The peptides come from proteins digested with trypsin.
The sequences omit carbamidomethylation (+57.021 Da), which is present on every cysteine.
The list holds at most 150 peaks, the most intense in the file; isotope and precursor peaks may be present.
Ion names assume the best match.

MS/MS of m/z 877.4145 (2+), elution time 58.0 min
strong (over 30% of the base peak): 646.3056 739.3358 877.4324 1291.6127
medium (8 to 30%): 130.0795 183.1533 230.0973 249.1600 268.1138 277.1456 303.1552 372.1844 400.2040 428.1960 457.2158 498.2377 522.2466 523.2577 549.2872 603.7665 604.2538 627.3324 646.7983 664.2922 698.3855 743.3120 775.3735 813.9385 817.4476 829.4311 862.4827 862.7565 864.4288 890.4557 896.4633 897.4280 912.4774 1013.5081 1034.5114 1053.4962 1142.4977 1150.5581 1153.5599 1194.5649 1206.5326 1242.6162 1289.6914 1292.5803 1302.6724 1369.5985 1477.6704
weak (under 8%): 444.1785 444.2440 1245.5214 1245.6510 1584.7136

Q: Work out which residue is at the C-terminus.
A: R, that is, arginine.

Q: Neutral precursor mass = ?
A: With 1.00728 as the proton mass, (m/z − 1.00728) × 2 = 1752.814 Da.

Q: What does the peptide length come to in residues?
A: It has 14 residues.

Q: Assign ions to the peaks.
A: {"249.16": "a2", "277.15": "b2", "428.20": "PCGL internal", "549.29": "y4", "646.31": "y11²⁺", "646.80": "y11²⁺ iso1", "664.29": "y5", "739.34": "y12²⁺", "864.43": "y7", "890.46": "b7", "1034.51": "y9", "1194.56": "y10", "1291.61": "y11", "1477.67": "y12"}

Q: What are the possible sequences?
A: IYWPCGLSIDYPNR
Match confidence: 99%
Lower-ranked matches: none in contention

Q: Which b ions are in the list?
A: b2 and b7.

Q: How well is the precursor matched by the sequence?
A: Referenced to the computed m/z of 877.4220, the error is -8.5 ppm.